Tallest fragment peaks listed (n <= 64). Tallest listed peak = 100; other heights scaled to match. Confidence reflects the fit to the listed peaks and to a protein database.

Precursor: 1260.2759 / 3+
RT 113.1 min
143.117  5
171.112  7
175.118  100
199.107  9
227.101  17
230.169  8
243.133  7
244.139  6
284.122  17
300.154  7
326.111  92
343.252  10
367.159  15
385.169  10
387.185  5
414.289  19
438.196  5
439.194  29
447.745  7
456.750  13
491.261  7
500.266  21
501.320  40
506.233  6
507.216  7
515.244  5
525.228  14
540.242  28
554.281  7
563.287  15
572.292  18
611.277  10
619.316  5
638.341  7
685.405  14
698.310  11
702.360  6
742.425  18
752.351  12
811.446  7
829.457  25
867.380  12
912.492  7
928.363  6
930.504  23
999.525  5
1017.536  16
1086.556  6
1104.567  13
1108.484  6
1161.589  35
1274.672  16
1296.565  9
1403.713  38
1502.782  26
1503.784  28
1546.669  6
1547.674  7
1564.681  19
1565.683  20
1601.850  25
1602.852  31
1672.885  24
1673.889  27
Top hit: (+229.16)-LASPSGSTSSGLEVVAPEGTSAPGGGPGTLDDSATIC(+47.98)R
Confidence: 0.90
Close rivals: none in contention
PTMs: a TMT 6/10/11-plex tag on the N-terminus and trioxidation on C37
Formula: C152[13C]4H257N42[15N]O63S
Calculated mass: 3777.8054 Da
Error: +0.1 ppm
Share of listed intensity explained: 82%
Protein's organism: Homo sapiens
Precursor neutral mass: 3777.806 Da
Peaks accounted for: 175.118 y_1 +R; 326.111 y_2 +C(+47.98); 439.194 y_3 +I; 540.242 y_4 +T; 611.277 y_5 +A; 698.310 y_6 +S; 928.363 y_8 +DD; 1296.565 y_12; 1564.681 y_16; 343.252 b_1 +(+229.16)-L; 414.289 b_2 +A; 501.320 b_3 +S; 685.405 b_5 +PS; 742.425 b_6 +G; 829.457 b_7 +S; 930.504 b_8 +T; 1017.536 b_9 +S; 1104.567 b_10 +S; 1161.589 b_11 +G; 1274.672 b_12 +L; 1403.713 b_13 +E; 1502.782 b_14 +V; 1601.850 b_15 +V; 1672.885 b_16 +A; 1546.669 y_16-H2O; 811.446 b_7-H2O; 912.492 b_8-H2O; 999.525 b_9-H2O; 1086.556 b_10-H2O; 143.117 internal-GL-CO; 171.112 internal-GL; 199.107 internal-PE-CO; 227.101 internal-PE; 243.133 internal-LE; 284.122 internal-PEG; 300.154 internal-GLE; 385.169 internal-PEGT; 387.185 internal-SGLE; 230.169 whole tag; 1503.784 b_14 M+1; 1547.674 y_16-H2O M+1; 1565.683 y_16 M+1; 1602.852 b_15 M+1; 1673.889 b_16 M+1

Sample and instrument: Sample source (organism): Homo sapiens. Experimental condition: material: cells; medium: IMDM with GlutaMAX and 10% fetal bovine serum; extract: pSer/pThr phosphopeptides (Ti4+-IMAC). Proteolysis was carried out with trypsin. Instrument: Q Exactive Plus; fragmentation: HCD.